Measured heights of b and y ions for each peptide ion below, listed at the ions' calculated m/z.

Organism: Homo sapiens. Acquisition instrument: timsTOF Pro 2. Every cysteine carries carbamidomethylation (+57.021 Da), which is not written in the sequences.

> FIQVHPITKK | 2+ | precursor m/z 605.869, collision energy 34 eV
• 261.160 — 84 b2
• 376.255 — 100 y3
• 389.218 — 33 b3
• 489.340 — 71 y4
• 586.392 — 80 y5
• 625.346 — 71 b5
• 723.451 — 72 y6
• 822.520 — 18 y7
• 950.578 — 18 y8

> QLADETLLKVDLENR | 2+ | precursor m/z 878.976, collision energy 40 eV
• 289.162 — 99 y2
• 313.187 — 67 b3
• 531.289 — 61 y4
• 557.257 — 25 b5
• 646.315 — 14 y5
• 658.304 — 40 b6
• 745.384 — 100 y6
• 771.388 — 25 b7
• 873.479 — 48 y7
• 884.472 — 23 b8
• 986.563 — 26 y8
• 1099.647 — 31 y9
• 1200.695 — 14 y10
• 1226.663 — 43 b11
• 1329.737 — 28 y11
• 1444.764 — 57 y12
• 1515.801 — 23 y13

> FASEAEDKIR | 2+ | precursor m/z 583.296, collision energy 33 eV
• 219.113 — 28 b2
• 288.203 — 35 y2
• 306.145 — 31 b3
• 416.298 — 69 y3
• 531.325 — 43 y4
• 660.367 — 35 y5
• 731.405 — 100 y6
• 860.447 — 20 y7
• 947.479 — 17 y8
• 1018.516 — 6 y9

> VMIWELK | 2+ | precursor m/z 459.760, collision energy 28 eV
• 231.116 — 14 b2
• 260.197 — 30 y2
• 389.239 — 100 y3
• 575.319 — 43 y4
• 659.322 — 50 b5
• 688.403 — 57 y5
• 819.443 — 59 y6

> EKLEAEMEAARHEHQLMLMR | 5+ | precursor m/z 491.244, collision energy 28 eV
• 258.145 — 40 b2
• 371.229 — 12 b3
• 419.243 — 64 y3
• 464.746 — 100 y7^2
• 550.284 — 63 y4
• 663.368 — 70 y5
• 700.351 — 81 b6
• 711.366 — 43 y11^2
• 746.885 — 29 y12^2
• 791.427 — 24 y6
• 928.486 — 45 y7

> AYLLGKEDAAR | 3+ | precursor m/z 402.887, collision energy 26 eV
• 317.193 — 72 y3
• 373.693 — 27 y7^2
• 432.220 — 52 y4
• 486.777 — 100 y9^2
• 561.263 — 90 y5
• 746.379 — 52 y7
• 859.463 — 22 y8

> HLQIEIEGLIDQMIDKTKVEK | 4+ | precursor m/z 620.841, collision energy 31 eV
• 251.150 — 36 b2
• 276.155 — 19 y2
• 367.713 — 53 b6^2
• 375.224 — 54 y3
• 480.790 — 100 y8^2
• 492.293 — 46 b4
• 604.366 — 10 y5
• 610.339 — 40 y10^2
• 621.336 — 60 b5
• 667.853 — 79 y11^2
• 724.395 — 46 y12^2
• 732.461 — 12 y6
• 734.420 — 11 b6
• 809.448 — 48 y14^2
• 847.488 — 21 y7
• 873.969 — 9 y15^2
• 874.948 — 21 b15^2
• 960.572 — 9 y8
• 1033.568 — 11 b9
• 1091.613 — 19 y9
• 1334.698 — 21 y11

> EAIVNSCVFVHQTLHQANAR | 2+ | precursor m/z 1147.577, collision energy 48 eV
• 314.171 — 25 b3
• 360.199 — 100 y3
• 431.236 — 59 y4
• 559.295 — 32 y5
• 614.314 — 68 b6
• 1119.550 — 25 b10
• 1175.603 — 48 y10

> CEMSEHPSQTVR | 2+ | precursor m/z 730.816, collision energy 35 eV
• 421.121 — 51 b3
• 590.326 — 56 y5
• 637.196 — 23 b5
• 687.378 — 100 y6
• 1171.552 — 93 y10

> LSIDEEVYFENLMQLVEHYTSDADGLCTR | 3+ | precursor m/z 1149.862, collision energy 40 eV
• 429.234 — 40 b4
• 687.320 — 38 b6
• 786.388 — 63 b7
• 949.451 — 38 b8
• 994.426 — 19 y9
• 998.449 — 33 y17^2
• 1054.991 — 19 y18^2
• 1096.520 — 38 b9
• 1176.533 — 100 y20^2
• 1177.057 — 17 b19^2
• 1331.599 — 41 y22^2
• 1381.133 — 16 y23^2
• 1445.655 — 43 y24^2
• 1510.176 — 90 y25^2

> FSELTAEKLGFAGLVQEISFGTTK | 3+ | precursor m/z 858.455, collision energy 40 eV
• 349.208 — 45 y3
• 364.150 — 77 b3
• 377.211 — 46 y7^2
• 406.230 — 61 y4
• 477.234 — 36 b4
• 505.761 — 87 y9^2
• 553.298 — 84 y5
• 555.295 — 36 y10^2
• 578.282 — 49 b5
• 640.330 — 82 y6
• 640.348 — 44 y12^2
• 647.838 — 55 b12^2
• 649.319 — 35 b6
• 676.348 — 10 b13^2
• 753.414 — 57 y7
• 778.362 — 8 b7
• 782.424 — 31 b15^2
• 882.457 — 100 y8
• 898.501 — 21 y17^2
• 906.457 — 31 b8
• 910.975 — 19 b17^2
• 998.541 — 16 y19^2
• 1010.515 — 91 y9
• 1049.065 — 17 y20^2
• 1076.562 — 28 b10
• 1109.584 — 52 y10
• 1170.128 — 20 y22^2
• 1213.644 — 28 y23^2
• 1214.126 — 49 b23^2
• 1222.668 — 45 y11
• 1223.631 — 23 b11
• 1279.689 — 24 y12
• 1294.668 — 8 b12
• 1350.726 — 8 y13
• 1351.689 — 37 b13
• 1464.773 — 20 b14
• 1563.842 — 29 b15

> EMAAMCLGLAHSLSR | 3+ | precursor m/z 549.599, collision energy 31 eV
• 262.151 — 24 y2
• 300.167 — 53 y5^2
• 392.227 — 38 y7^2
• 420.738 — 46 y8^2
• 462.267 — 93 y4
• 477.280 — 36 y9^2
• 557.295 — 100 y10^2
• 599.326 — 61 y5
• 622.816 — 44 y11^2
• 658.334 — 42 y12^2
• 670.363 — 64 y6
• 693.853 — 56 y13^2
• 783.447 — 30 y7
• 840.469 — 72 y8
• 953.553 — 66 y9
• 1113.583 — 32 y10
• 1244.624 — 30 y11

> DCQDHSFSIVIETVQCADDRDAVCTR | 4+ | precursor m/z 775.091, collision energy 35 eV
• 436.197 — 5 y3
• 439.219 — 43 y7^2
• 445.659 — 33 b7^2
• 489.175 — 30 b8^2
• 496.733 — 97 y8^2
• 535.266 — 13 y4
• 545.717 — 67 b9^2
• 554.246 — 38 y9^2
• 589.765 — 27 y10^2
• 595.251 — 87 b10^2
• 606.303 — 17 y5
• 651.793 — 5 b11^2
• 656.209 — 28 b5
• 669.780 — 74 y11^2
• 733.809 — 100 y12^2
• 743.241 — 24 b6
• 766.838 — 13 b13^2
• 783.343 — 38 y13^2
• 833.867 — 86 y14^2
• 877.431 — 19 y7
• 890.310 — 17 b7
• 898.389 — 64 y15^2
• 954.931 — 31 y16^2
• 960.417 — 19 b16^2
• 977.342 — 21 b8
• 992.458 — 12 y8
• 1004.465 — 70 y17^2
• 1090.426 — 56 b9
• 1189.494 — 18 b10
• 1221.573 — 6 y21^2
• 1302.578 — 5 b11

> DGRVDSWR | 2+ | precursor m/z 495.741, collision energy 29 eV
• 428.225 — 28 b4
• 448.230 — 100 y3
• 543.252 — 32 b5
• 563.257 — 50 y4
• 630.284 — 42 b6
• 662.326 — 45 y5
• 816.363 — 18 b7
• 875.448 — 45 y7